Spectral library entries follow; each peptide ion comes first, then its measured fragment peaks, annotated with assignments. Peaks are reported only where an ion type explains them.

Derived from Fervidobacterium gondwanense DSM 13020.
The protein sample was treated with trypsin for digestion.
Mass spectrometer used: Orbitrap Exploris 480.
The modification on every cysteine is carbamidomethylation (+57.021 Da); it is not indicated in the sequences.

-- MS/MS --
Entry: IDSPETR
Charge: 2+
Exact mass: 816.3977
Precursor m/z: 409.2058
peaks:
1) 175.119;21.7 y1
2) 201.123;28.0 a2
3) 229.120;27.7 b2
4) 251.636;21.0 y4^2
5) 276.167;36.6 y2
6) 405.215;16.4 y3
7) 502.264;26.5 y4
8) 589.297;100.0 y5
9) 686.308;15.7 y6-H2O
10) 704.323;76.6 y6
Match probability: 0.99

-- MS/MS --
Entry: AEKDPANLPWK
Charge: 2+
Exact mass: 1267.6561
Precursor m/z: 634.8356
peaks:
1) 129.102;100.0 y1-H2O
2) 147.113;12.1 y1
3) 173.093;22.3 a2
4) 201.086;9.8 b2
5) 256.145;9.5 internal PW-CO
6) 284.140;17.4 internal PW
7) 396.223;12.7 internal PANL
8) 430.248;56.7 y3
9) 444.211;26.1 b4
10) 534.798;16.4 y9^2
11) 543.326;12.9 y4
12) 825.466;84.2 y7
13) 940.494;29.1 y8
Match probability: 0.99